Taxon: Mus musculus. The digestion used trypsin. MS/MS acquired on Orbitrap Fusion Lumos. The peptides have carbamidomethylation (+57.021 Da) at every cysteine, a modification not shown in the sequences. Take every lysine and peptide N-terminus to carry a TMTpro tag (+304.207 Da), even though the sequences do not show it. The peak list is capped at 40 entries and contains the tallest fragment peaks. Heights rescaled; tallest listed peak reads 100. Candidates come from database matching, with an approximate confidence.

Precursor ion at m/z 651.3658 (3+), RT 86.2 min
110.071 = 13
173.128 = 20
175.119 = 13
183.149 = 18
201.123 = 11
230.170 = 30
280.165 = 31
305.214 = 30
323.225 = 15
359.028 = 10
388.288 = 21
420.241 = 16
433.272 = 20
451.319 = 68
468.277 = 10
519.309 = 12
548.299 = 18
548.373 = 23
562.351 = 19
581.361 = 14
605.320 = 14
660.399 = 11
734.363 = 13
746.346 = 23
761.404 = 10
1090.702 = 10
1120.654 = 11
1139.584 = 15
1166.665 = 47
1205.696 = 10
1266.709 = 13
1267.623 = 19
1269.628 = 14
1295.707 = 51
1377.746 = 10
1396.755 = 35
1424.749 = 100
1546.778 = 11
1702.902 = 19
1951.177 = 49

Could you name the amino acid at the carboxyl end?
That is valine (V).

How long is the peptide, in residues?
Residues: 12.

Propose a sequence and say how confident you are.
QDGEKEEPLSIV [99%]

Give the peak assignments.
1424.749 is b7, 1295.707 is b6, 1166.665 is b5, 1396.755 is a7, 305.214 is tag ion, 433.272 is b1, 548.299 is b2, 605.320 is b3, 734.363 is b4, 761.404 is b8 2+